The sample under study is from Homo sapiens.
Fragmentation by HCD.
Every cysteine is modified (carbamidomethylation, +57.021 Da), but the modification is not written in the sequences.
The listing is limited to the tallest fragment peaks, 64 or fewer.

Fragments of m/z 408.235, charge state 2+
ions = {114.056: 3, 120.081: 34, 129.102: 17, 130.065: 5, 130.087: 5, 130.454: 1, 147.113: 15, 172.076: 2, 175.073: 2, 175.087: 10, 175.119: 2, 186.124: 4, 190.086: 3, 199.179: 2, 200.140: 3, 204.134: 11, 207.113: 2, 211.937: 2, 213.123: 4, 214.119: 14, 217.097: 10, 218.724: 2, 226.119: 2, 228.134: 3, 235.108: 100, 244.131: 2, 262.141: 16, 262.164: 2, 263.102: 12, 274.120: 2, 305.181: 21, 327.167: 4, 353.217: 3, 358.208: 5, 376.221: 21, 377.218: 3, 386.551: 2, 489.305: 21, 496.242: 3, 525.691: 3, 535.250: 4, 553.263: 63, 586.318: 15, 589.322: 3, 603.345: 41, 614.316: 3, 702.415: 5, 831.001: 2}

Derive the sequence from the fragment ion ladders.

A precursor at m/z 408.235 with charge 2+ means a neutral mass of 814.455 Da.

Here is the y series, read from the C-terminus and starting from water plus a proton (19.018):
y1 147.113: +128.095 = K
y2 204.134: +57.021 = G
y3 305.181: +101.047 = T
y4 376.221: +71.040 = A
y5 489.305: +113.084 = L/I
y6 603.345: +114.040 = N
y7 702.415: +99.070 = V
From the end of the y ladder to the whole peptide (MH+): 113.05 = A with the terminal +42.01

b-ion ladder, read starting at the N-terminus, from a single proton (1.007):
b1 114.056: +113.049 = A with the terminal +42.01
b2 213.123: +99.067 = V
b3 327.167: +114.044 = N

The assignment is [+42.0106]-AVNLATGK, and calculation gives its mass as 814.455 Da. The steps do not tell L from I, so the letters chosen there are not shown by the ladders.

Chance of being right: 99%
Peak labels: y6 at 603.345, y5 at 489.305, y3 at 305.181, y4 at 376.221, y1-H2O at 129.102, y1 at 147.113, y6-NH3 at 586.318, y2 at 204.134, y1-NH3 at 130.087, y7 at 702.415, y4-H2O at 358.208, b3 at 327.167, b2 at 213.123, y2-H2O at 186.124, b1 at 114.056